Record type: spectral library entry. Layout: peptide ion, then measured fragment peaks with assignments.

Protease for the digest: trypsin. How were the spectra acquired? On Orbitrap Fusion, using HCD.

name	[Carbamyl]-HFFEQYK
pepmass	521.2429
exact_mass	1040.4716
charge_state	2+
(120.08, 37.9%) = imm F
(129.10, 45.9%) = y1-H2O
(130.09, 22.9%) = y1-NH3
(136.08, 78.5%) = imm Y
(143.12, 7.6%)
(147.11, 37.0%) = y1
(149.04, 9.6%)
(153.08, 29.1%) = a1
(159.08, 7.3%)
(159.11, 100.0%)
(171.11, 10.4%)
(173.13, 9.4%)
(173.38, 9.4%)
(173.39, 9.9%)
(175.12, 20.9%)
(181.07, 18.9%) = b1
(183.15, 8.0%)
(185.16, 47.6%)
(187.11, 54.5%)
(187.14, 9.5%)
(193.10, 16.0%)
(199.18, 17.8%)
(200.14, 11.6%)
(201.12, 20.5%)
(213.16, 39.3%)
(215.14, 11.9%)
(227.17, 15.8%)
(228.13, 8.7%)
(229.12, 9.4%)
(257.14, 14.8%)
(260.20, 20.0%)
(274.19, 8.0%)
(283.12, 8.3%)
(284.12, 11.1%)
(285.13, 14.1%)
(299.06, 21.0%)
(300.19, 37.6%)
(301.06, 13.6%)
(310.18, 19.7%) = y2
(341.19, 10.9%)
(368.16, 10.6%)
(385.23, 22.9%)
(399.26, 14.0%)
(405.18, 7.5%) = FEQ internal
(417.03, 7.5%)
(421.21, 7.3%) = y3-NH3
(430.19, 18.9%)
(458.18, 11.7%)
(486.29, 15.5%)
(496.28, 10.9%)
(499.74, 52.8%)
(512.73, 28.4%) = parent-NH3^2+
(543.31, 50.6%)
(567.28, 17.0%) = y4
(587.22, 10.5%)
(642.38, 89.7%)
(689.30, 9.8%)
(714.35, 23.0%) = y5
(715.28, 7.9%) = b5-NH3
(741.45, 54.3%)
(769.46, 19.1%)
(814.48, 8.0%)
(854.54, 41.5%)
(861.42, 31.9%) = y6
ID confidence: fairly high

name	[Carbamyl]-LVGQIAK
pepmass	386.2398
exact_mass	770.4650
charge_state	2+
(120.08, 36.3%)
(129.10, 100.0%) = a1
(130.06, 6.1%)
(130.09, 15.5%) = y1-NH3
(132.10, 3.5%)
(136.08, 15.4%)
(143.12, 8.6%)
(146.12, 7.5%)
(147.11, 23.7%) = y1
(149.04, 3.3%)
(153.07, 8.1%)
(155.08, 4.8%)
(157.10, 43.4%) = b1
(157.13, 5.5%) = IA-CO internal
(158.09, 3.6%) = GQ-CO internal
(163.09, 4.5%)
(167.06, 3.7%)
(169.06, 9.9%)
(170.06, 3.3%)
(173.13, 4.9%)
(173.39, 6.3%)
(175.12, 23.5%)
(181.06, 5.7%)
(183.11, 4.2%)
(185.09, 3.7%)
(185.13, 4.3%) = IA internal
(185.16, 40.3%)
(186.09, 38.6%) = GQ internal
(187.14, 3.8%)
(191.08, 3.9%)
(198.09, 13.5%)
(199.07, 6.5%)
(199.18, 3.6%)
(200.14, 9.1%) = y2-H2O
(201.12, 7.2%) = y2-NH3
(211.14, 18.6%)
(213.16, 7.5%)
(218.15, 34.8%) = y2
(219.15, 3.4%)
(221.08, 5.5%)
(225.04, 9.1%)
(226.12, 5.1%)
(229.12, 3.2%)
(251.15, 4.5%)
(255.14, 13.3%)
(260.20, 4.3%)
(268.16, 4.2%)
(270.14, 5.7%)
(271.18, 3.4%)
(272.17, 22.2%)
(285.16, 36.4%) = VGQ internal
(299.17, 24.7%) = GQI internal
(311.17, 3.5%)
(325.19, 3.3%)
(331.23, 16.3%) = y3
(353.18, 4.6%)
(370.21, 8.2%) = GQIA internal
(370.24, 6.0%)
(398.24, 5.1%) = VGQI internal
(441.28, 3.6%) = y4-H2O
(442.27, 6.6%) = y4-NH3
(472.29, 33.1%)
(516.31, 84.8%) = y5
(615.38, 45.3%) = y6
ID confidence: fairly high

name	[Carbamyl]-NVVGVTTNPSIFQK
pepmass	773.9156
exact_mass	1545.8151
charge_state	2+
(120.08, 65.1%) = imm F
(126.05, 12.7%)
(129.10, 41.2%) = y1-H2O
(130.06, 13.0%)
(130.09, 14.3%) = y1-NH3
(136.08, 47.1%)
(138.05, 12.5%)
(143.12, 36.0%)
(147.11, 32.3%) = y1
(155.08, 11.8%)
(158.06, 48.8%) = b1
(171.11, 15.1%)
(173.13, 25.0%) = VT-CO internal
(173.39, 21.4%)
(175.12, 34.9%)
(185.16, 19.1%)
(197.13, 13.3%)
(200.14, 13.7%)
(201.12, 34.7%) = VT internal
(214.12, 21.9%)
(215.14, 19.8%)
(229.12, 15.6%)
(229.13, 15.3%) = a2
(231.10, 12.3%)
(235.11, 12.0%)
(240.13, 14.8%)
(249.16, 23.6%)
(257.12, 100.0%) = b2
(258.14, 19.4%) = y2-NH3
(268.17, 17.3%)
(272.16, 14.0%)
(277.15, 14.8%)
(280.13, 13.0%)
(288.12, 11.8%)
(311.17, 16.5%)
(356.19, 44.7%) = b3
(377.14, 12.4%)
(396.19, 14.0%) = b4-NH3
(413.21, 70.7%) = b4
(422.24, 19.8%) = y3
(453.30, 12.0%)
(512.28, 21.4%) = b5
(570.86, 11.9%)
(571.29, 12.1%)
(600.23, 12.0%)
(615.34, 16.6%)
(658.39, 13.4%)
(719.41, 41.7%) = y6
(752.41, 15.7%)
(753.87, 12.9%)
(784.87, 12.5%)
(833.45, 14.6%) = y7
(849.46, 12.0%)
(853.52, 13.7%)
(854.52, 19.4%)
(896.35, 12.5%)
(934.49, 12.4%) = y8
(1035.54, 40.7%) = y9
(1049.51, 31.8%)
(1134.61, 12.8%) = y10
(1191.64, 53.7%) = y11
(1290.71, 20.8%) = y12
(1314.76, 14.1%)
(1337.31, 11.7%)
ID confidence: fairly high